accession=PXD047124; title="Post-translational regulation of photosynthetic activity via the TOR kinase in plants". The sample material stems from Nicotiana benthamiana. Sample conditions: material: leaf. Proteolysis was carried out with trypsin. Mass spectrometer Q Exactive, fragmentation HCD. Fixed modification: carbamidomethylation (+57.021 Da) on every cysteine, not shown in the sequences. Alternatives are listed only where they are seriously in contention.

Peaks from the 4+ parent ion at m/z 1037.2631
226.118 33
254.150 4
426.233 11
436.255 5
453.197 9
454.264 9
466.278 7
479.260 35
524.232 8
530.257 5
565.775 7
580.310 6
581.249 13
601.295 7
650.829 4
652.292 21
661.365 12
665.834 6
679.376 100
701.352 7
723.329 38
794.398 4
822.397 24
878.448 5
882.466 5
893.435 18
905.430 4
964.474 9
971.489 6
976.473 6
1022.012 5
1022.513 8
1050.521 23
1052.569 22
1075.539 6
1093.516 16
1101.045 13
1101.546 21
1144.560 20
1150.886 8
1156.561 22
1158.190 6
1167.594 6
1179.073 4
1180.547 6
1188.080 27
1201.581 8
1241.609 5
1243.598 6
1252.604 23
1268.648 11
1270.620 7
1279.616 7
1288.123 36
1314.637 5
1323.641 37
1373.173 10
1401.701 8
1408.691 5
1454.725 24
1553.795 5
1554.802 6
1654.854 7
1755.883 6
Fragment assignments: 226.118 [internal PQ], 254.150 [internal PGV], 426.233 [b_4], 453.197 [internal PPEE], 466.278 [y_3], 479.260 [internal PQPGV], 524.232 [internal PPEEA], 580.310 [b_6], 661.365 [b_7-H2O], 679.376 [b_7], 878.448 [y_15 2+], 882.466 [y_7], 971.489 [y_16 2+], 1022.012 [y_17 2+], 1022.513 [y_17 2+ 13C], 1050.521 [y_18 2+], 1052.569 [y_9], 1101.045 [y_19 2+], 1101.546 [y_19 2+ 13C], 1144.560 [y_20 2+], 1156.561 [y_33 3+], 1167.594 [y_10], 1179.073 [y_21-H2O 2+], 1188.080 [y_21 2+], 1241.609 [b_13-H2O], 1243.598 [y_22-H2O 2+], 1252.604 [y_22 2+], 1268.648 [y_11], 1279.616 [y_23-NH3 2+], 1288.123 [y_23 2+], 1314.637 [y_24-H2O 2+], 1323.641 [y_24 2+], 1373.173 [y_25 2+], 1401.701 [b_15], 1408.691 [y_26 2+], 1454.725 [y_12], 1553.795 [y_13], 1554.802 [y_13 13C], 1654.854 [y_14], 1755.883 [y_15]
Likeliest peptide: VTPQPGVPPEEAGAAVAAESSTGTWTTVWTDGLTSLDRYK (confidence 0.99)
PTMs: none | Molecular formula: C183H281N47O63 | Stretches of unproven order: V1-Q4, P5-G6, P8-A14, G32-L33, T34-D37, R38-K40